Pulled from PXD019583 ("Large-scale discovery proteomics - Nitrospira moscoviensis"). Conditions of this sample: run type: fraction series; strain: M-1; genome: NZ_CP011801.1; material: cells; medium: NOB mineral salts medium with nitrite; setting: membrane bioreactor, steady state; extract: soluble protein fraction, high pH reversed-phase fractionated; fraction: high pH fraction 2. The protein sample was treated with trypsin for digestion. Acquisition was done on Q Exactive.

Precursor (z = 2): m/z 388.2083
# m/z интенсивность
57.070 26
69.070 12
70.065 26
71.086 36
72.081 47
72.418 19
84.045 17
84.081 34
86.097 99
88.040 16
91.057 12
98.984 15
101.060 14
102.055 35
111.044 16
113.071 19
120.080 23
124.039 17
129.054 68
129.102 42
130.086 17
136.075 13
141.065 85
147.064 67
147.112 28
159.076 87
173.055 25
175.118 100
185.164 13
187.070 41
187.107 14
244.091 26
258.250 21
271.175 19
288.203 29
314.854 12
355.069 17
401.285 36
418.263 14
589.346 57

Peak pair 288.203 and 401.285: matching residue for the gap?
The spacing comes out at 113.082. That corresponds to leucine or isoleucine (L/I), residue mass 113.084.

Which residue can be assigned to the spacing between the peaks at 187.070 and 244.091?
The two peaks differ by 57.021; this matches glycine (G), residue mass 57.021.

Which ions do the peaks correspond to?
175.118 = y1; 288.203 = y2; 401.285 = y3; 589.346 = y5; 187.070 = b2; 244.091 = b3; 271.175 = y2-NH3; 159.076 = a2; 84.045 = imm E-H2O; 86.097 = imm L/I; 102.055 = imm E

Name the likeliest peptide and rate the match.
GEGMILR (high, 99%)